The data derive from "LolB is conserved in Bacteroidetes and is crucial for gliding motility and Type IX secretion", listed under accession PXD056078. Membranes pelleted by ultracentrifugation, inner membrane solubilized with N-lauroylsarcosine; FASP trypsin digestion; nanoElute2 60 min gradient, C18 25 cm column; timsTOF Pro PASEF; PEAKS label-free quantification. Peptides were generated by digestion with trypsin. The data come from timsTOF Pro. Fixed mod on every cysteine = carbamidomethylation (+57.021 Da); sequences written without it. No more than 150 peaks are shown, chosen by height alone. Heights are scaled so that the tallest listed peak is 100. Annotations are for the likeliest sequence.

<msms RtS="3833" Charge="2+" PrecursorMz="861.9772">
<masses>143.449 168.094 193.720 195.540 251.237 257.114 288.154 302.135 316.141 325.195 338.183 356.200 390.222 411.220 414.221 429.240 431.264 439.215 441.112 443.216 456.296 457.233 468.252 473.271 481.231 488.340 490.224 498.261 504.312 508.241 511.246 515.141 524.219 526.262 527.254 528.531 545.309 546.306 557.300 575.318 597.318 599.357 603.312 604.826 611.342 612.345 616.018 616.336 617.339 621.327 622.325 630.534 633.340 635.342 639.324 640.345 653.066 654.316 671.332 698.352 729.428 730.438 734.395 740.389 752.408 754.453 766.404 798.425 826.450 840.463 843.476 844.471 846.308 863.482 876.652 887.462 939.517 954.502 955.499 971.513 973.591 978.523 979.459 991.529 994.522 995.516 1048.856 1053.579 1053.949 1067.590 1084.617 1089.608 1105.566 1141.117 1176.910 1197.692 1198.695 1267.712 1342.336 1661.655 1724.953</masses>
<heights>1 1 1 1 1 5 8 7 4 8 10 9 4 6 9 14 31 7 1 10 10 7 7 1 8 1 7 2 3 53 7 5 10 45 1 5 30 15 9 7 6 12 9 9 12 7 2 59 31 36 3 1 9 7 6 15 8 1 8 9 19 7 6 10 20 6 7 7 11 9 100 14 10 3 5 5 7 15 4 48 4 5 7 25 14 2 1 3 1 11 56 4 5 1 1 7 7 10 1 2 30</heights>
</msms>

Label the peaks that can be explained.
431.264 y4
545.309 y5 +N
616.336 y6 +A
729.428 y7 +I
843.476 y8 +N
971.513 y9 +Q
1084.617 y10 +L
1197.692 y11 +I
599.357 y11++
439.215 b4
526.262 b5 +S
639.324 b6 +I
752.408 b7 +L
994.522 b9 +QN
826.450 y8-NH3
954.502 y9-NH3
1067.590 y10-NH3
1267.712 y12-NH3
508.241 b5-H2O
621.327 b6-H2O
734.395 b7-H2O
1089.608 b10-H2O
611.342 a6
302.135 internal VDS
612.345 a6 isotope
617.339 y6 isotope
622.325 b6-H2O isotope
730.438 y7 isotope
955.499 y9-NH3 isotope
1198.695 y11 isotope

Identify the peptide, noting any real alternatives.
(-17.03)-QIVDSILQNIANGNLK (confidence 99%)